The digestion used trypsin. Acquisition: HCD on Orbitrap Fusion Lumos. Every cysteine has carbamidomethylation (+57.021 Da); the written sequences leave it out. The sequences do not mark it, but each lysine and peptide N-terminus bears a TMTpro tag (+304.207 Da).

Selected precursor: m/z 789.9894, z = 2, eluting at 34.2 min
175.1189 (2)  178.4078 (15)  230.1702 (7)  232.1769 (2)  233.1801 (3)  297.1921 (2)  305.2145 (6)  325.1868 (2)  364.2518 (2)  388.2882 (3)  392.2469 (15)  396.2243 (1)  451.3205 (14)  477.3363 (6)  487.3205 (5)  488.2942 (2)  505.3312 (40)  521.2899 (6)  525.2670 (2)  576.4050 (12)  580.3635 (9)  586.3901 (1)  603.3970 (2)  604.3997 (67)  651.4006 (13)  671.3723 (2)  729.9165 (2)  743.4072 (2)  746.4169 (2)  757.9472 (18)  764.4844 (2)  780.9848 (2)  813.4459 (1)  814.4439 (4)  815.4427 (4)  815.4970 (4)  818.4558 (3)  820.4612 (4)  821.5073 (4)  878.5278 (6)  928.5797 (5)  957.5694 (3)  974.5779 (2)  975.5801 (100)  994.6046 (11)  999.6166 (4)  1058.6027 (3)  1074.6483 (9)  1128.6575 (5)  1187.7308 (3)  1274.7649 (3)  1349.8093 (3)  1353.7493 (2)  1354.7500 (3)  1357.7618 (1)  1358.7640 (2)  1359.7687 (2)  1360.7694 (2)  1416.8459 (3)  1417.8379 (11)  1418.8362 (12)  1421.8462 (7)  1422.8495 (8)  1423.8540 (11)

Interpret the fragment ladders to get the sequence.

Neutral mass 1577.964 Da (precursor m/z 789.9894, 2+).

y series, reading in from the C-terminus, initial value water plus a proton (19.018):
y1 451.3205: +432.3027 = K(+304.21)
y2 580.3635: +129.0430 = E
y3 651.4006: +71.0371 = A
y4 764.4844: +113.0838 = L/I
y5 821.5073: +57.0229 = G
y6 878.5278: +57.0205 = G
y7 975.5801: +97.0523 = P
y8 1074.6483: +99.0682 = V
y9 1187.7308: +113.0825 = L/I
How far from the last y ion to MH+? 391.24 = S with the terminal +304.21

The b series goes from the N-terminus, and its starting value is a proton (1.007):
b1 392.2469: +391.2396 = S with the terminal +304.21
b2 505.3312: +113.0843 = L/I
b3 604.3997: +99.0685 = V
b? 815.4970: +211.0973 = perhaps N + P (order unknown)
b? 928.5797: +113.0827 = L/I
b? 999.6166: +71.0369 = A
b? 1128.6575: +129.0409 = E
From the final b ion to the whole peptide (MH+ minus water): 432.30 = K(+304.21)

Peptide: SLVPGGIAEK | calculated mass: 1577.964 Da. The mass differences alone cannot distinguish L from I.

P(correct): 99%
Peak assignments:
451.32: y1
580.36: y2
651.40: y3
764.48: y4
821.51: y5
878.53: y6
975.58: y7
488.29: y7^2
1074.65: y8
1187.73: y9
392.25: b1
505.33: b2
604.40: b3
815.50: b6
928.58: b7
999.62: b8
1128.66: b9
957.57: y7-18
487.32: b2-18
586.39: b3-18
364.25: a1
477.34: a2
576.41: a3
780.98: p-18^2
325.19: int PGGI
396.22: int PGGIA
525.27: int PGGIAE
305.21: whole tag